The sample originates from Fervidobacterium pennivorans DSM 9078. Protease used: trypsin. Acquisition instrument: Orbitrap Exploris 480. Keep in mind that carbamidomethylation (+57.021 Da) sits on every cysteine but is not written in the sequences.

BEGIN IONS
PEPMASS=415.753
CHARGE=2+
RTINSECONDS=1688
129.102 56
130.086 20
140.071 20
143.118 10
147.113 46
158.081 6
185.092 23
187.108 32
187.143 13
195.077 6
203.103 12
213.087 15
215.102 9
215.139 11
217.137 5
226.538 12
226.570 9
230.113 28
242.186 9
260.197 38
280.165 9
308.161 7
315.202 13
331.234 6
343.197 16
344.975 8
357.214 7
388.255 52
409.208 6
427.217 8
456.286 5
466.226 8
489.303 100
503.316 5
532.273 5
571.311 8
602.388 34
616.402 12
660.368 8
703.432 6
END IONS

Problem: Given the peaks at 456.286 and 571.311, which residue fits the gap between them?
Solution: A gap of 115.025 fits aspartate (D), residue mass 115.027.

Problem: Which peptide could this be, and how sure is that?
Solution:
1. DVLKDIK (prob. 95%)

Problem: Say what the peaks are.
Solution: 129.102 (y1-H2O) | 147.113 (y1) | 260.197 (y2) | 187.108 (a2) | 130.086 (y1-NH3) | 616.402 (y5) | 215.102 (b2) | 242.186 (y2-H2O) | 571.311 (b5) | 357.214 (y3-H2O) | 456.286 (b4) | 503.316 (y4)
Likely co-fragmented peptide: ETITGAIK/2 at m/z 416.74, with 331.234 (y3) | 388.255 (y4) | 489.303 (y5) | 602.388 (y6) | 703.432 (y7)